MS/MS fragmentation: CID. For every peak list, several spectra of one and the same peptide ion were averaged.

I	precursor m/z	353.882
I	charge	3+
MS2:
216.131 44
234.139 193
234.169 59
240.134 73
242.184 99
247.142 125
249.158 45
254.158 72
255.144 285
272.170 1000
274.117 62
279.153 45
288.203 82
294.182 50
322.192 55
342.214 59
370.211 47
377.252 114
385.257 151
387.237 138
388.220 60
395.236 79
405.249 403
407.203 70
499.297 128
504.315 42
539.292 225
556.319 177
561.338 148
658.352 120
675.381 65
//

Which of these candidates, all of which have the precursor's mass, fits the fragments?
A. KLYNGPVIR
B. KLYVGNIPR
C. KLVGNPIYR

B, that is, KLYVGNIPR.

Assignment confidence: confident
Peak labels: 242.184 is b(2), 254.158 is y(2)-H2O, 255.144 is y(2)-NH3, 272.170 is y(2), 377.252 is a(3), 385.257 is y(3), 387.237 is b(3)-H2O, 388.220 is b(3)-NH3, 405.249 is b(3), 499.297 is y(4), 504.315 is b(4), 539.292 is y(5)-NH3, 556.319 is y(5), 561.338 is b(5), 658.352 is b(6)-NH3, 675.381 is b(6)